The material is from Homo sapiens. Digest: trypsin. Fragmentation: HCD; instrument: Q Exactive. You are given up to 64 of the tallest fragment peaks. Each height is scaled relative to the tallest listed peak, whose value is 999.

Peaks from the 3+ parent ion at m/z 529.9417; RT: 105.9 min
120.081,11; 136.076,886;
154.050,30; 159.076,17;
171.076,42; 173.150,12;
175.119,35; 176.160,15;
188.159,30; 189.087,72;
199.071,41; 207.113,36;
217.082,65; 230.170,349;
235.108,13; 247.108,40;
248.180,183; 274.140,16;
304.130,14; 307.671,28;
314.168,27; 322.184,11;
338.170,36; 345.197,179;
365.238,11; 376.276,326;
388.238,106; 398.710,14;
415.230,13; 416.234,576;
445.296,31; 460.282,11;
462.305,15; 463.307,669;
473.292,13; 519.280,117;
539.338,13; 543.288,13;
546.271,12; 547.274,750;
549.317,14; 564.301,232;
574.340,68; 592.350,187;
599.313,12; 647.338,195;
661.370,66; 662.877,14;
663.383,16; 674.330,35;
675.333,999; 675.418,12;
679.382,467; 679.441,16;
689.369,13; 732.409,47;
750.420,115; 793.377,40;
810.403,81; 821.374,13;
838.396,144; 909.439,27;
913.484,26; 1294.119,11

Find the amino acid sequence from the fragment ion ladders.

The precursor sits at m/z 529.9417 with charge 3+, so the neutral mass is 1586.803 Da.

Reading the y ions from the C-terminus, with water plus a proton (19.018) as the start:
y1 376.276: +357.258 = K(+229.16)
y2 463.307: +87.031 = S
y3 592.350: +129.043 = E
y4 679.382: +87.032 = S
y5 750.420: +71.038 = A
y6 913.484: +163.064 = Y
Gap between the last y ion and the whole peptide (MH+): 674.33 = a gap (residues unknown)

b ions read from the N-terminal end; the starting point is a proton (1.007):
b1 345.197: +344.190 = D with the terminal +229.16
b2 416.234: +71.037 = A
b3 547.274: +131.040 = M
b4 675.333: +128.059 = Q
b5 838.396: +163.063 = Y
b6 909.439: +71.043 = A

Spectrum assigned to [+229.1629]-DAMQYASESK[+229.1629] (calc. 1586.802 Da).

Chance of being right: 99%
Ions assigned: imm. Y 136.076 | int. AS 159.076 | int. SE-CO 189.087 | int. SE-H2O 199.071 | int. YA-CO 207.113 | int. SE 217.082 | cleaved tag 230.170 | int. YA 235.108 | b1 345.197 | y1 376.276 | a2 388.238 | b2 416.234 | y2-H2O 445.296 | y2 463.307 | a3 519.280 | b3 547.274 | y3-H2O 574.340 | y3 592.350 | a4 647.338 | y4-H2O 661.370 | b4 675.333 | y4 679.382 | y5-H2O 732.409 | y5 750.420 | a5 810.403 | b5-NH3 821.374 | b5 838.396 | b6 909.439 | y6 913.484